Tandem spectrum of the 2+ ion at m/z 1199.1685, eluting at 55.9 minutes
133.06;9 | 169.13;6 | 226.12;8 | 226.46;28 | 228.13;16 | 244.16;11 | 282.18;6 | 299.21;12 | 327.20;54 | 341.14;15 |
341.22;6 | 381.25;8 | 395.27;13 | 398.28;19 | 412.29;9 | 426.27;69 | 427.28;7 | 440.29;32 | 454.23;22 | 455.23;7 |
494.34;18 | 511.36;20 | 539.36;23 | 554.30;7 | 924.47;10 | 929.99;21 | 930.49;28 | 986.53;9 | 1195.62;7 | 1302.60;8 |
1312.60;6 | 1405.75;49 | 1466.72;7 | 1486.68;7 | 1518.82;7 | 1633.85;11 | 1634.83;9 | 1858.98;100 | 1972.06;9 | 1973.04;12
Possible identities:
#1 GGIVVLPQDLPITAVSETVDFVK (0.90)
Modifications: none | Precursor mass error: +0.9 ppm | Bonds covered: 8 of 22 | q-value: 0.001 | Stretches of unproven order: G1-I3, P7-Q8, D9-L10, P11-I12, T13-V15, S16-K23
Interpreted peaks: y17+ = 1858.98, b5+ = 426.27, b4+ = 327.20, y13+ = 1405.75, y17++ iso1 = 930.49, b6+ = 539.36, internal-LPQD = 454.23, y17++ = 929.99, a6+ = 511.36, a5+ = 398.28, b3+ = 228.13, internal-PQD = 341.14, a4+ = 299.21, y15+ = 1633.85, y8+ = 924.47, y18++ = 986.53, y18+ = 1972.06, internal-PQ = 226.12, y11+ = 1195.62

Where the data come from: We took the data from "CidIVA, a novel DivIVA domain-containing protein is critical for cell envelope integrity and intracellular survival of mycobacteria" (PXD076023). Proteolysis was carried out with trypsin. Spectra were recorded on orbitrap using HCD fragmentation.